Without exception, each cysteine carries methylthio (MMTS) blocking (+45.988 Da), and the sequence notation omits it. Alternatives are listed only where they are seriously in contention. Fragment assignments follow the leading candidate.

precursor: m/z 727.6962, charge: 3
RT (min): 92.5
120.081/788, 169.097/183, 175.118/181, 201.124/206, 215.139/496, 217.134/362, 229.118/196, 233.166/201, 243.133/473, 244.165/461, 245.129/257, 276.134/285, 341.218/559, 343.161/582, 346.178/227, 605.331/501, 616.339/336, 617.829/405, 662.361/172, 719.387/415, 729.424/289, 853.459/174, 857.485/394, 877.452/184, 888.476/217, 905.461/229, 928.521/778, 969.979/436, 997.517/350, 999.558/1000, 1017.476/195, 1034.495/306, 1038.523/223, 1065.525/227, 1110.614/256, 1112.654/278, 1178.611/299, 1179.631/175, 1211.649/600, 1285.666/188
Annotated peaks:
  244.165 y2 +PK
  605.331 y5 +PTY
  905.461 y15(2+)
  969.979 y16(2+) +E
  1034.495 y17(2+) +E
  243.133 b2 +IE
  215.139 a2
  120.081 imm. F
Rank 1: IEEFQSRPCDIVIPTYPK
Estimated confidence: 0.90
Modified residues: only the fixed ones
Precursor error: +1.0 ppm
Matched intensity: 26%
Bonds covered: 5 of 17
Source protein: Sulfotransferase 1B1 (Sult1b1, P52847)
Observed mass: 2180.067 Da
Residues whose order the peaks leave open: F4-I13, P14-Y16, P17-K18
Probable second peptide in the scan: VDQLAAQLADLAAR (2+), giving y1 175.118, b3 343.161, y6 616.339, y7 729.424, y8 857.485, y9 928.521, y10 999.558

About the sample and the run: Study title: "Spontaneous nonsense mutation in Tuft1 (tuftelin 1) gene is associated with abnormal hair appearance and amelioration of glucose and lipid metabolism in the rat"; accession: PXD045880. The sample was obtained from Rattus norvegicus. The sample: strain: BXH6 recombinant inbred; material: liver; genotype: wild type. The peptides come from proteins digested with trypsin. The instrument in this experiment was Orbitrap Exploris 480; ions were fragmented by HCD.